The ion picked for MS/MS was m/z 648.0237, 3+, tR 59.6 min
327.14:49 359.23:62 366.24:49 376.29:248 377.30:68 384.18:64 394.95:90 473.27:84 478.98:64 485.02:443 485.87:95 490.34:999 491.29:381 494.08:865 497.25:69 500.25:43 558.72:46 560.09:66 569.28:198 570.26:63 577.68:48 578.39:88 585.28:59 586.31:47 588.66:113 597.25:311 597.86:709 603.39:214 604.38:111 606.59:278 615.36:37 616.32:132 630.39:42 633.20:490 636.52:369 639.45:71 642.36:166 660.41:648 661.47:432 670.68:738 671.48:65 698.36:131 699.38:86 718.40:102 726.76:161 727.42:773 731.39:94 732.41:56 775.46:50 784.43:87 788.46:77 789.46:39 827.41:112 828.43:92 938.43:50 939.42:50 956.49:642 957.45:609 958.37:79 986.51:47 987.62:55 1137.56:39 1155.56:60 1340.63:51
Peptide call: [TMT6plex]-EPIEEEPTGAGLNK[TMT6plex]
Confidence: 99%
Modifications: a TMT 6/10/11-plex tag on the N-terminus and a TMT 6/10/11-plex tag on K14
Formula: C79[13C]8H142N18[15N]2O29
Mass error: +1.6 ppm
Share of listed intensity explained: 53%
Bond coverage: 10 of 13
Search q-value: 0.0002
Source protein: Splicing regulator SDE2 (SDE2, Q6IQ49)
Species: Homo sapiens
Precursor neutral mass: 1941.049 Da
Interpreted peaks: 376.29 is y(1) +K[TMT6plex] | 490.34 is y(2) +N | 603.39 is y(3) +L | 660.41 is y(4) +G | 731.39 is y(5) +A | 366.24 is y(5)++ | 788.46 is y(6) +G | 394.95 is y(6)++ | 986.51 is y(8) +PT | 494.08 is y(8)++ | 569.28 is b(3) +[TMT6plex]-EPI | 698.36 is b(4) +E | 827.41 is b(5) +E | 956.49 is b(6) +E | 606.59 is b(9)++ +PTG | 670.68 is b(11)++ +AG | 726.76 is b(12)++ +L | 473.27 is y(2)-NH3 | 585.28 is y(3)-H2O | 938.43 is b(6)-H2O | 597.25 is b(9)-H2O++ | 377.30 is y(1) isotope | 491.29 is y(2) isotope | 570.26 is b(3) isotope | 604.38 is y(3) isotope | 732.41 is y(5) isotope | 789.46 is y(6) isotope

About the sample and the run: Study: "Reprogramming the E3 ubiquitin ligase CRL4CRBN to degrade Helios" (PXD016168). organism=Homo sapiens. Sample conditions: run type: fraction series; strain: Jurkat; material: cells; health: T-cell acute lymphoblastic leukemia cell line; time: 4 hours; tmt channels: vehicle (DMSO) x3, ALV1 1 µM, ALV2 1 µM; fraction: 4. Digestion: trypsin. Instrument used: Orbitrap Fusion Lumos. Fragmentation used: CID. Fragment tolerance: 0.5 m/z.